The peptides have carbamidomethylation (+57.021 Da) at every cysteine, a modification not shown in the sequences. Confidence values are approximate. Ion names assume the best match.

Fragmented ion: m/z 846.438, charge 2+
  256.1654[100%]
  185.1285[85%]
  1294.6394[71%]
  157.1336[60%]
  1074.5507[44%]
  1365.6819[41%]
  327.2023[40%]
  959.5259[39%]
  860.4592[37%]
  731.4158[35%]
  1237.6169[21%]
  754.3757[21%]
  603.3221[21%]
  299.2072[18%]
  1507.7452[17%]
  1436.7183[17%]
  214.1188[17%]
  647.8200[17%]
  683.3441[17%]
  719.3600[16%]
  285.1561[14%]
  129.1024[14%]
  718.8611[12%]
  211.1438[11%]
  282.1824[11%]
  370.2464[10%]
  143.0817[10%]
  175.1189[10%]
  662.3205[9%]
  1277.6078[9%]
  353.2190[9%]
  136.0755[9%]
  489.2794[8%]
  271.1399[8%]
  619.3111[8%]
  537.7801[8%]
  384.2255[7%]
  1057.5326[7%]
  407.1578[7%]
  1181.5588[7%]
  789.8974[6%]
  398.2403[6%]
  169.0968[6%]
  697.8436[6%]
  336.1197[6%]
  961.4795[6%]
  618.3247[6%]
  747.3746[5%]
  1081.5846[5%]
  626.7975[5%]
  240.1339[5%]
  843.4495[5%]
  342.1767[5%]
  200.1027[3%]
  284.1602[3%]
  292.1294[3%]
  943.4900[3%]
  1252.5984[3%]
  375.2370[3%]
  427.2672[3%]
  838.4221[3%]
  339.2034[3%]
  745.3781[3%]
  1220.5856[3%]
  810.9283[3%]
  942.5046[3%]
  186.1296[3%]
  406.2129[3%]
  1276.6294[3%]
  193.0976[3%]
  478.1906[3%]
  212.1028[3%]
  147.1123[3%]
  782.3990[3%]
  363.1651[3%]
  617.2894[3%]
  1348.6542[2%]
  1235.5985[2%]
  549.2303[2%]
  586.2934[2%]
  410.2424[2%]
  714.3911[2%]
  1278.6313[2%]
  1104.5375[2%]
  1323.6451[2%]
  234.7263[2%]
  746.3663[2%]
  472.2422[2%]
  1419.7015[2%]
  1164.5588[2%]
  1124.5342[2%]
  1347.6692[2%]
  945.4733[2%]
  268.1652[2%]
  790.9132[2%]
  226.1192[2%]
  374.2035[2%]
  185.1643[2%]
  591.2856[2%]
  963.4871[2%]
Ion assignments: y3 +SRI (375.2370), y4 +N (489.2794), y5 +N (603.3221), y6 +K (731.4158), y7 +E (860.4592), y8 +V (959.5259), y9 +D (1074.5507), y9^2+ (537.7801), y10 +Y (1237.6169), y10^2+ (619.3111), y11 +G (1294.6394), y11^2+ (647.8200), y12 +A (1365.6819), y12^2+ (683.3441), y13 +A (1436.7183), y13^2+ (718.8611), y14 +A (1507.7452), y14^2+ (754.3757), y15^2+ +L (810.9283), b2 +AL (185.1285), b3 +A (256.1654), b4 +A (327.2023), b5 +A (398.2403), b7 +GY (618.3247), y5-NH3 (586.2934), y6-NH3 (714.3911), y8-NH3 (942.5046), y9-NH3 (1057.5326), y10-NH3 (1220.5856), y11-H2O (1276.6294), y11-NH3 (1277.6078), y12-H2O (1347.6692), y12-NH3 (1348.6542), y13-NH3 (1419.7015), y14-H2O^2+ (745.3781), a2 (157.1336), a4 (299.2072), a5 (370.2464), int. AA (143.0817), int. AAG (200.1027), int. AAA (214.1188), int. AAAG (271.1399), int. AGY (292.1294), int. GYD (336.1197), int. AAGY (363.1651), int. AGYD (407.1578), int. DVEK (472.2422), imm(Y) (136.0755), b2 13C (186.1296), y13^2+ 13C (719.3600)
Best hit: ALAAAGYDVEKNNSRI
Confidence in the match: high
Competing matches: nothing close
Mods: none; Elemental formula: C72H118N22O25; Matched intensity: 80%; Bond coverage: 13 of 15

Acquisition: Species sampled: Homo sapiens. The sample: material: lung tissue; clinical group: lung squamous cell carcinoma tumor; method: label-free LC-MS/MS, Q Exactive, basic reversed-phase fractionation; fraction: bRPLC fraction 09. Fragmentation = HCD.